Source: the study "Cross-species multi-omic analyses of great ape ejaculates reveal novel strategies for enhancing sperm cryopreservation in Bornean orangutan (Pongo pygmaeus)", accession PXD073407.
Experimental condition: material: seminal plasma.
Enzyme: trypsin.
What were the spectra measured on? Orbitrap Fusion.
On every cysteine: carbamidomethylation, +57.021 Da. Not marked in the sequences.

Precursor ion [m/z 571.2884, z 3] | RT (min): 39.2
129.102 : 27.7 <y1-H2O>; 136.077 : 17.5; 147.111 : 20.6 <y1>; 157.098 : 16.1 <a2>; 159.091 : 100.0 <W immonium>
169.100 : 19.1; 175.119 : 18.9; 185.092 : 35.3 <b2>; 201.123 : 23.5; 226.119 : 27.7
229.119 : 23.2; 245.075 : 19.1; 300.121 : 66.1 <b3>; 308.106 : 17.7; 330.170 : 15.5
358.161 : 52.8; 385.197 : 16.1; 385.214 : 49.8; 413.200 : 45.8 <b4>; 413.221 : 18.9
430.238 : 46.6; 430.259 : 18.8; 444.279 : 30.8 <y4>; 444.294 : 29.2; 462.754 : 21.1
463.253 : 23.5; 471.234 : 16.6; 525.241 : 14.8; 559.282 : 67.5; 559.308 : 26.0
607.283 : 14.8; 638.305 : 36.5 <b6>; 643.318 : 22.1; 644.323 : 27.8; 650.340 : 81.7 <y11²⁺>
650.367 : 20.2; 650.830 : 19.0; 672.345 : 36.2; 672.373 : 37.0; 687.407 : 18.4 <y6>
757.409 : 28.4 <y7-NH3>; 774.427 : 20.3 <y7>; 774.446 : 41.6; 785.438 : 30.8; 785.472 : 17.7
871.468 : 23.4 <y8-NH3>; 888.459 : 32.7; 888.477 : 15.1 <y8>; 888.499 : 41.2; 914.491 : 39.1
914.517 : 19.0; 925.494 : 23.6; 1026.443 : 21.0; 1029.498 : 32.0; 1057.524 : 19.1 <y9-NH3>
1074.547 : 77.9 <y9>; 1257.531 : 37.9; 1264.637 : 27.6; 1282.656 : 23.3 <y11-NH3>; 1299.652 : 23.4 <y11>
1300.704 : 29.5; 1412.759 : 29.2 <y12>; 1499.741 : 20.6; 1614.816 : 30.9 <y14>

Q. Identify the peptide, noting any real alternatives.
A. PSDIPQWNSDKPSLK
Conf.: 0.99

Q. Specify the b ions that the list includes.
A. b2, b3, b4 and b6.